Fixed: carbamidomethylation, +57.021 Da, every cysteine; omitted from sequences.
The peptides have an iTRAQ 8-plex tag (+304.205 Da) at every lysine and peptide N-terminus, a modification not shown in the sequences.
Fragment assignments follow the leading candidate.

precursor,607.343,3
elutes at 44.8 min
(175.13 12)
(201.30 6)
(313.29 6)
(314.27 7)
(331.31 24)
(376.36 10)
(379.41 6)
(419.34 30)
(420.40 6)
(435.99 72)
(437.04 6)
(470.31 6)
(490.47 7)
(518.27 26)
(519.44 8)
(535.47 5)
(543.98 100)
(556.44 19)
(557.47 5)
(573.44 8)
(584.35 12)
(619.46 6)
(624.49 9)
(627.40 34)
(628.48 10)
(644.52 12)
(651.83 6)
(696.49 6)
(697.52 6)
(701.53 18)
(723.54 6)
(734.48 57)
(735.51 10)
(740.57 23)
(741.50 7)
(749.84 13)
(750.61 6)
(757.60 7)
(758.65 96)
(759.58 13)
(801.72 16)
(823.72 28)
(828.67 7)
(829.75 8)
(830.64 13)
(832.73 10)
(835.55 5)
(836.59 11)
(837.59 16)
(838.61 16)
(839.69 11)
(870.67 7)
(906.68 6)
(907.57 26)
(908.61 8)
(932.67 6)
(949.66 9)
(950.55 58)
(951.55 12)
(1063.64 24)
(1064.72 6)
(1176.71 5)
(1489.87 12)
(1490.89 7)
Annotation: 175.13 -> y1 +R, 331.31 -> y2 +R, 573.44 -> y4 +LE, 644.52 -> y5 +A, 757.60 -> y6 +L, 379.41 -> y6++, 870.67 -> y7 +I, 435.99 -> y7++, 543.98 -> y9++ +TD, 651.83 -> y11++ +TD, 701.53 -> y12++ +V, 419.34 -> b1 +N, 518.27 -> b2 +V, 619.46 -> b3 +T, 734.48 -> b4 +D, 835.55 -> b5 +T, 950.55 -> b6 +D, 1063.64 -> b7 +I, 1176.71 -> b8 +L, 624.49 -> b9++ +A, 1489.87 -> b11 +LE, 823.72 -> b12++ +R, 313.29 -> y2-H2O, 314.27 -> y2-NH3, 556.44 -> y4-NH3, 627.40 -> y5-NH3, 490.47 -> a2, 420.40 -> b1 iso1, 519.44 -> b2 iso1, 557.47 -> y4-NH3 iso1, 628.48 -> y5-NH3 iso1, 735.51 -> b4 iso1, 951.55 -> b6 iso1, 1064.72 -> b7 iso1, 1490.89 -> b11 iso1
Candidate sequences:
#1 NVTDTDILALERR (near certain, 99%)
Calculated mass: 1819.0106 Da; Cleavages seen: 11 of 12; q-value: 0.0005; Measured neutral mass: 1819.007 Da; Order not shown by the fragments: L10-E11

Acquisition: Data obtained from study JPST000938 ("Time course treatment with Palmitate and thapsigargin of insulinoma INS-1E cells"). organism=Rattus rattus. Recorded for this sample: material: INS-1E insulinoma cells; strain: INS-1E. The digest was prepared with trypsin. Precursors were fragmented using CID; instrument: LTQ Orbitrap Velos. Fragment m/z values are accurate only to about 0.5.